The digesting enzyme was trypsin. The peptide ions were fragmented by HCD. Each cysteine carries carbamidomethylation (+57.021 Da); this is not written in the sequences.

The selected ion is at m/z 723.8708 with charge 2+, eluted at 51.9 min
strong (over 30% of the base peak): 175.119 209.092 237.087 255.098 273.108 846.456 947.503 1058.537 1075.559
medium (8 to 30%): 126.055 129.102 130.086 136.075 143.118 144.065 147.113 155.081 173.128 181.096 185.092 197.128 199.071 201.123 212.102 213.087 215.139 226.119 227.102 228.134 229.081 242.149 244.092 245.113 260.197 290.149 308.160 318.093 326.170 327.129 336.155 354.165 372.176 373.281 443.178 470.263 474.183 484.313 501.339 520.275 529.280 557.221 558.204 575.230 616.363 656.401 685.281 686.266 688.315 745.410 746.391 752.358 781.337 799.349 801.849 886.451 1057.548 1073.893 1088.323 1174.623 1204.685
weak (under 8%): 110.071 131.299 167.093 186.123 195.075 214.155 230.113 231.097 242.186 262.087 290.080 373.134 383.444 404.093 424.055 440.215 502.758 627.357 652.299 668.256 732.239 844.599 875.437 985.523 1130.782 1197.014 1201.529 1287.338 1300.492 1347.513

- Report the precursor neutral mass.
  1445.727 Da, found by subtracting 1.00728 from the m/z and multiplying the difference by 2.

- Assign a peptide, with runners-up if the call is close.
  [Acetyl]-ETVQTTEDQILK 99%

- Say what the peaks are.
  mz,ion
129.102,y1-H2O
130.086,y1-NH3
144.065,a1
147.113,y1
173.128,internal TV-CO
201.123,internal TV
212.102,internal QT-H2O
213.087,internal TE-H2O
214.155,internal QI-CO
228.134,internal VQ
230.113,internal QT
231.097,internal TE
242.149,internal QI
242.186,y2-H2O
244.092,internal DQ
245.113,a2
255.098,b2-H2O
260.197,y2
273.108,b2
354.165,b3-H2O
372.176,b3
373.134,internal EDQ
373.281,y3
470.263,internal DQIL
474.183,internal TEDQ
484.313,y4-NH3
501.339,y4
529.280,y9-H2O 2+
616.363,y5
745.410,y6
846.456,y7
947.503,y8
1057.548,y9-H2O
1058.537,y9-NH3
1075.559,y9
1174.623,y10

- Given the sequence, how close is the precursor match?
  Theory gives m/z 723.8698; the error is then +1.4 ppm.

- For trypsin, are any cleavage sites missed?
  No site was missed.